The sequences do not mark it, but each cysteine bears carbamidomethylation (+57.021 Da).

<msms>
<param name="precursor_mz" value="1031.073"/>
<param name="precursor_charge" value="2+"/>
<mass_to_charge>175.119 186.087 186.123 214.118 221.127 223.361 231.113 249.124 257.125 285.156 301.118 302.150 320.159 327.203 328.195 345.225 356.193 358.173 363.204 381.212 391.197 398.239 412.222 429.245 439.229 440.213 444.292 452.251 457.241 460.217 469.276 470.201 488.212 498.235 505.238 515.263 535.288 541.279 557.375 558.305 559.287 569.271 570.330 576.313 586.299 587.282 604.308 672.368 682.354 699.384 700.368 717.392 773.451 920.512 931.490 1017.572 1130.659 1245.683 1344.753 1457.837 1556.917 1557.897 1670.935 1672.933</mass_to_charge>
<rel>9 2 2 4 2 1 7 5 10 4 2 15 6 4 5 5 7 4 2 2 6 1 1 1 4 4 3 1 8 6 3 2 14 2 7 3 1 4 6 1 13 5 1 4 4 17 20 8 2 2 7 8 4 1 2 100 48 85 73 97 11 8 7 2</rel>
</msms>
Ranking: {"FTAANVLVDLPFSEIVK(+42.01)R": "high, 90%"}
Monoisotopic mass: 2060.1306 Da; Explained intensity: 88%; Cleavages seen: 15 of 17; Source protein: Uncharacterized protein (NVIE_010650, A0A060HNZ6)
Explained peaks: 175.119 -> y1; 345.225 -> y2; 444.292 -> y3; 557.375 -> y4; 773.451 -> y6; 920.512 -> y7; 1017.572 -> y8; 1130.659 -> y9; 1245.683 -> y10; 1344.753 -> y11; 1457.837 -> y12; 1556.917 -> y13; 1670.935 -> y14; 249.124 -> b2; 320.159 -> b3; 391.197 -> b4; 505.238 -> b5; 604.308 -> b6; 717.392 -> b7; 931.490 -> b9; 328.195 -> y2-NH3; 231.113 -> b2-H2O; 302.150 -> b3-H2O; 488.212 -> b5-NH3; 586.299 -> b6-H2O; 587.282 -> b6-NH3; 699.384 -> b7-H2O; 700.368 -> b7-NH3; 221.127 -> a2; 363.204 -> a4; 576.313 -> a6; 186.087 -> internal-AN; 186.123 -> internal-NV-CO; 214.118 -> internal-NV; 257.125 -> internal-AAN; 285.156 -> internal-ANV; 327.203 -> internal-NVL; 356.193 -> internal-AANV; 358.173 -> internal-TAAN; 398.239 -> internal-ANVL

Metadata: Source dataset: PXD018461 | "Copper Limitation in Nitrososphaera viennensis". Organism: Nitrososphaera viennensis EN76. Enzymatic digestion was performed using trypsin. Instrument for these spectra: Q Exactive Plus. The peak lists were processed by MaxQuant, which moves fragments of known charge to their 1+ m/z.